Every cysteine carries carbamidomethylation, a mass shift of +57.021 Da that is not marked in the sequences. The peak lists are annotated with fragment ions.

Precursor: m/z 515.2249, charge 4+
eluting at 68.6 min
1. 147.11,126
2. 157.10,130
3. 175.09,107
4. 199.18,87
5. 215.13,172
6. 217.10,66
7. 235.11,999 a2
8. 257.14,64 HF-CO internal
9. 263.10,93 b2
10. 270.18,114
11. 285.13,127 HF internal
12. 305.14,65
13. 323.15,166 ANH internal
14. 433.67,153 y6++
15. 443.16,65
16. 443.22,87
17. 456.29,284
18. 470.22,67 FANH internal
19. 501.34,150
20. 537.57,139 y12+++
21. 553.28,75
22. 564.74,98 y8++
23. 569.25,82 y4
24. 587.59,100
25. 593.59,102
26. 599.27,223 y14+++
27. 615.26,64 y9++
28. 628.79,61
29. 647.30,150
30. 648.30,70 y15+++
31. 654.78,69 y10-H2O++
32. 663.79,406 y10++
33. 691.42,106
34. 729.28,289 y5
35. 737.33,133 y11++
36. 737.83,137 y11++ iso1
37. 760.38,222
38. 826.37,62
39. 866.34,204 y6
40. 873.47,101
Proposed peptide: DFANHFPTYVHCSFCR, very strong, 99%
Mods: only the fixed ones | Molecular formula: C92H124N26O25S2 | Calculated monoisotopic mass: 2056.8672 Da | Intensity explained: 60% | Protein match: Zinc finger protein 280D (ZNF280D, Q6N043) | Residues: 635-650 | Protein's organism: Homo sapiens | Precursor neutral mass: 2056.870 Da

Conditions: In terms of species, the sample is from Homo sapiens. Conditions of this sample: strain: U2OS; treatment: hydroxyurea; time: 24 h; extract: His10-SUMO-2 conjugate purification (denaturing). Digestion of the proteins employed trypsin. Fragment ions were generated by HCD.